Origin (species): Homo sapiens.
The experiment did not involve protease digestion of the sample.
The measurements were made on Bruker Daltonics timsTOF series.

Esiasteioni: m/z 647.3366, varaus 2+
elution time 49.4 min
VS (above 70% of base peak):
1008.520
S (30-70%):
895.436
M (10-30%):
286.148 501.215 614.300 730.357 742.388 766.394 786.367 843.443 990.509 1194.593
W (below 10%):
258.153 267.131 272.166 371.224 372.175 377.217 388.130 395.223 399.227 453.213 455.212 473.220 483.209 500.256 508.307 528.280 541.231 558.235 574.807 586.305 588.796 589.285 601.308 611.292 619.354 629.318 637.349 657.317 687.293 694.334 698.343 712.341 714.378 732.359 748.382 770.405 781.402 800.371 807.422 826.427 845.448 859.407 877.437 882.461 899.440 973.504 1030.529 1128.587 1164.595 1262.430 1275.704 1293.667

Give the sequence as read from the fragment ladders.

The 2+ precursor at m/z 647.3366 corresponds to a neutral mass of 1292.659 Da.

Take water plus a proton (19.018) as the start and read the y series from the C-terminus:
y2 267.131: +248.113 = a gap that fits F + T (order open)
y3 395.223: +128.092 = K
y4 508.307: +113.084 = L/I
y5 637.349: +129.042 = E
y6 766.394: +129.045 = E
y7 895.436: +129.042 = E
y8 1008.520: +113.084 = L/I
y9 1194.593: +186.073 = W
Remaining mass between the last y ion and MH+: 99.07 = V

b ladder, read from the N-terminal end, beginning with a proton (1.007):
b2 286.148: +285.141 = a gap that fits E + R, or V + W (order open)
b3 399.227: +113.079 = L/I
b4 528.280: +129.053 = E
b5 657.317: +129.037 = E
b6 786.367: +129.050 = E
b7 899.440: +113.073 = L/I
b9 1128.587: +229.147 = a gap that fits K + T (order open)
Last b ion to MH+ minus water: 147.07 = F

b 1128.587 plus y 267.131 differs from the neutral mass plus two protons by 101.04 = T

The matched peptide is VWLEEELKTF, calculated mass 1292.665 Da. The masses do not tell L from I, so that choice is not read from the ladders.

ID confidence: 99%
Matched peaks: y_2 267.131 | y_3 395.223 | y_4 508.307 | y_5 637.349 | y_6 766.394 | y_7 895.436 | y_8 1008.520 | y_9 1194.593 | b_2 286.148 | b_3 399.227 | b_4 528.280 | b_5 657.317 | b_6 786.367 | b_7 899.440 | b_9 1128.587 | y_3-H2O 377.217 | y_5-H2O 619.354 | y_6-H2O 748.382 | y_7-H2O 877.437 | y_8-H2O 990.509 | y_9-H2O²⁺ 588.796 | y_9-NH3²⁺ 589.285 | a_2 258.153 | a_5 629.318 | prec 1293.667 | internal-ELK 371.224 | internal-LEE 372.175 | internal-EEE 388.130 | internal-LEEE 501.215